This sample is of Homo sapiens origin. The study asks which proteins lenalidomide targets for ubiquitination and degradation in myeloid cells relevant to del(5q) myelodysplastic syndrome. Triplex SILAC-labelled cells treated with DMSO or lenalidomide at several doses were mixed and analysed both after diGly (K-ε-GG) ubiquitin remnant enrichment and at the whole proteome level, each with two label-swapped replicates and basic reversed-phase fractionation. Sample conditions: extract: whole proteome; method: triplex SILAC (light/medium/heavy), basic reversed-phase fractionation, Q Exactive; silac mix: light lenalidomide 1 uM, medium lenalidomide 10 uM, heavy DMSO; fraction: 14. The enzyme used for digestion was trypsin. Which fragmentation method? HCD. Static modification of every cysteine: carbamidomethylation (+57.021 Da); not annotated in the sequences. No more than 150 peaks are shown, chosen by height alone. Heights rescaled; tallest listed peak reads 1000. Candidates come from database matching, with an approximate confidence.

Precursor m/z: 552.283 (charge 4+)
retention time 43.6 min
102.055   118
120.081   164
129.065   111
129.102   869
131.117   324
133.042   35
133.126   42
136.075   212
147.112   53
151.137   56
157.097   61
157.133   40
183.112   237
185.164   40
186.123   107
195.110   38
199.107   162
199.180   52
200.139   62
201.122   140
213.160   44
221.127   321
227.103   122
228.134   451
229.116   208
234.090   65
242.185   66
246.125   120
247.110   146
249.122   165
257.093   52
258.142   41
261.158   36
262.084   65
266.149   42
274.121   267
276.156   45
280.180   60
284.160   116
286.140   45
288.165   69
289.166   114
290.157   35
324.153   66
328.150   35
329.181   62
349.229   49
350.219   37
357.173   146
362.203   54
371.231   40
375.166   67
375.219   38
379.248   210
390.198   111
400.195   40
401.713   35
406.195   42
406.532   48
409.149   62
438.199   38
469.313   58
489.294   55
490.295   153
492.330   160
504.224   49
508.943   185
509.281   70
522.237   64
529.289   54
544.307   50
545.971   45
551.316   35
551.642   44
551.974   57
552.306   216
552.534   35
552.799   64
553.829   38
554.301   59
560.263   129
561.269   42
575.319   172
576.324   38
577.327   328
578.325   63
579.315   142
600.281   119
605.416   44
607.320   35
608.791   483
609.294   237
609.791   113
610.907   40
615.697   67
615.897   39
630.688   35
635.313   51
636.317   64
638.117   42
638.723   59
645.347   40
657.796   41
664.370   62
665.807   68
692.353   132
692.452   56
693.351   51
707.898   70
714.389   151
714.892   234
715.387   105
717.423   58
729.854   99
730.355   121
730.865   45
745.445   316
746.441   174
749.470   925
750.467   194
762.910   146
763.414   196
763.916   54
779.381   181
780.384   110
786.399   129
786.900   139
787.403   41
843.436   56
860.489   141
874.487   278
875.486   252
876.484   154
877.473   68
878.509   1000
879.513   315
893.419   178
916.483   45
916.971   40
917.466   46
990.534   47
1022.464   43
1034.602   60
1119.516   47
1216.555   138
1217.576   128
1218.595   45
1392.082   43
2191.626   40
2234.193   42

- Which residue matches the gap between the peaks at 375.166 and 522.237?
  Here the gap is 147.071, a match for phenylalanine (F) with its residue mass of 147.068.

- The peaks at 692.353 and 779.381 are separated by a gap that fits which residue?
  They sit 87.028 apart, and that matches serine (S) (residue mass 87.032).

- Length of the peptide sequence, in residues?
  20 residues in total.

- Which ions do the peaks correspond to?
  immonium E: 102.055
immonium F: 120.081
y1-H2O: 129.102
immonium C(cam): 133.042
y1: 147.112
a2: 246.125
b2: 274.121
y6++: 289.166
PPE internal: 324.153
TFI internal: 362.203
b3: 375.166
y8++: 390.198
y12+++: 406.195
y12+++ isotope: 406.532
CTF internal: 409.149
ILKN internal: 469.313
y5: 490.295
b4-H2O: 504.224
b4: 522.237
b9++: 544.307
y11++: 560.263
y6: 577.327
y6 isotope: 578.325
y12-NH3++: 600.281
a5: 607.320
y12++: 608.791
y12++ isotope: 609.294
y12++ 2nd isotope: 609.791
b5: 635.313
y13++: 665.807
y7: 692.353
y7 isotope: 693.351
y14++: 729.854
y14++ isotope: 730.355
y8: 779.381
y8 isotope: 780.384
y15++: 786.399
y15++ isotope: 786.900
y15++ 2nd isotope: 787.403
y9: 893.419
y17++: 916.483
b8: 990.534
y10: 1022.464
y11: 1119.516
y12: 1216.555

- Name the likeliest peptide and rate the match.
  LCTFILKNPPENSDSGTGKK 99%